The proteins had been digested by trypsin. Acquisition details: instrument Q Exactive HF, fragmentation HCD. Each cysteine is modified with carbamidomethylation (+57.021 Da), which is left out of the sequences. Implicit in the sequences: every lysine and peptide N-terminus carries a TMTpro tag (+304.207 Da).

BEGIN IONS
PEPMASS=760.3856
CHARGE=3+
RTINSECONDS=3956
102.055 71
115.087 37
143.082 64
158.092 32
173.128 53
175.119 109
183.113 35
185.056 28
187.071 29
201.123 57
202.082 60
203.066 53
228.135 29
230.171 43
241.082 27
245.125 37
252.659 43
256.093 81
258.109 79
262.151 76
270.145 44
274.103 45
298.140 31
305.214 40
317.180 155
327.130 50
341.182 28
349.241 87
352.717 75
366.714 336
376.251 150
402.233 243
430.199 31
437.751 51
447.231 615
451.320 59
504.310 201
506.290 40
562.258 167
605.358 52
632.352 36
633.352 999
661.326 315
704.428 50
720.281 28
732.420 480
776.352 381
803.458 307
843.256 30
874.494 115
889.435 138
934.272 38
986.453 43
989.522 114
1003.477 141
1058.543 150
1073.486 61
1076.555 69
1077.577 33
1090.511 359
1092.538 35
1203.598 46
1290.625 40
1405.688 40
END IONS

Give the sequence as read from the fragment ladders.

The precursor ion at m/z 760.3856 carries charge 3+, so its neutral mass is 2278.135 Da.

Reading the y ions from the C-terminus, with water plus a proton (19.018) as the start:
y1 175.119: +156.101 = R
y2 262.151: +87.032 = S
y4 447.231: +185.080 = maybe A + N, or G + Q; order not shown
y5 562.258: +115.027 = D
y6 661.326: +99.068 = V
y7 776.352: +115.026 = D
y8 889.435: +113.083 = L/I
y9 1003.477: +114.042 = N
y10 1090.511: +87.034 = S
y11 1203.598: +113.087 = L/I
y12 1290.625: +87.027 = S
How far from the last y ion to MH+? 988.52 = a stretch of undetermined residues

Beginning at a proton (1.007), read the b ions from the N-terminus:
b1 376.251: +375.244 = A with the terminal +304.21
b2 504.310: +128.059 = Q
b3 633.352: +129.042 = E
b4 732.420: +99.068 = V
b5 803.458: +71.038 = A
b6 874.494: +71.036 = A
b7 989.522: +115.028 = D
b8 1076.555: +87.033 = S

What the steps support is AQEVAADSLSNLDVD{185.080}SR; they leave the rest open. Read L as L or I.

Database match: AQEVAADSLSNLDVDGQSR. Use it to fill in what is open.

- GQ: calculated 185.080, observed 185.080
The whole peptide comes to 2278.136 Da, against 2278.135 measured.

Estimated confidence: high
Explained peaks: immonium E = 102.055; internal-AA-CO = 115.087; internal-AA = 143.082; y1-NH3 = 158.092; internal-SL-CO = 173.128; y1 = 175.119; internal-SL-H2O = 183.113; internal-DS-H2O = 185.056; internal-AD = 187.071; internal-SL = 201.123; internal-SN = 202.082; internal-DS = 203.066; internal-NL = 228.135; y2-NH3 = 245.125; internal-ADS-H2O = 256.093; internal-QE = 258.109; y2 = 262.151; internal-ADS = 274.103; whole tag = 305.214; b1 = 376.251; y4-NH3 = 430.199; y4 = 447.231; b2 = 504.310; y5 = 562.258; a3 = 605.358; b3 = 633.352; y6 = 661.326; a4 = 704.428; b4 = 732.420; y7 = 776.352; b5 = 803.458; b6 = 874.494; y8 = 889.435; y9-NH3 = 986.453; b7 = 989.522; y9 = 1003.477; b8-H2O = 1058.543; y10-NH3 = 1073.486; b8 = 1076.555; y10 = 1090.511; y11 = 1203.598; y12 = 1290.625